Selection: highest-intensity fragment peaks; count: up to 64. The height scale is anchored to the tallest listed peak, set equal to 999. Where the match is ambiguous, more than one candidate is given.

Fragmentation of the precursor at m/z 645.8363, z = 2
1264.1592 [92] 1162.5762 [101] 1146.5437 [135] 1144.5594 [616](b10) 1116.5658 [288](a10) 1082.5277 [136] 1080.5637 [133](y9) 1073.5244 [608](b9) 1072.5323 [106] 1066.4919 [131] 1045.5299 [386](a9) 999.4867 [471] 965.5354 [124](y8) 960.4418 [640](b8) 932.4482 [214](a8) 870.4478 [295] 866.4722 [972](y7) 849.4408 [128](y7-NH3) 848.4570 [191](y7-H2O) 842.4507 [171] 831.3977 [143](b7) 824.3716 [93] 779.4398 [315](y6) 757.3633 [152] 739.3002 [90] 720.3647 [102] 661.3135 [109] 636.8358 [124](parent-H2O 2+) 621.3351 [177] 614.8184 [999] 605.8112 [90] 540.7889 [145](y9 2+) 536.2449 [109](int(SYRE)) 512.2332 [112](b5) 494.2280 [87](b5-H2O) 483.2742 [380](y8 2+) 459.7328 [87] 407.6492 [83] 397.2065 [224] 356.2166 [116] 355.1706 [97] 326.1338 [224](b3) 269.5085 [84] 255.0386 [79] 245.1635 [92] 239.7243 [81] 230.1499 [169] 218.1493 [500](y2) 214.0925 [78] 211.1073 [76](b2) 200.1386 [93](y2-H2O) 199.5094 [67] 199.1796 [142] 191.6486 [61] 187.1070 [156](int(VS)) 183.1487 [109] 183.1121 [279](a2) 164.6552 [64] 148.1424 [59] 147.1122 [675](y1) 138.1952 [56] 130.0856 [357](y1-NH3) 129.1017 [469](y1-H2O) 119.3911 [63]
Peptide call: (-17.03)-QVDVSYREIAK, very strong, 99%
Backbone bonds with an ion: 8 of 10
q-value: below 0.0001
Observed mass: 1289.658 Da
Order not fixed by the main ion series: Q1-V2, Y6-R7

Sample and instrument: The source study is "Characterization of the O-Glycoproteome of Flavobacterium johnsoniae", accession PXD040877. Species of origin: Flavobacterium johnsoniae UW101. Sample conditions: strain: UW101; extract: SDS-PAGE gel bands, trypsin digest. Digestion was done with trypsin. The mass spectrometer used for acquisition was Orbitrap Fusion Lumos.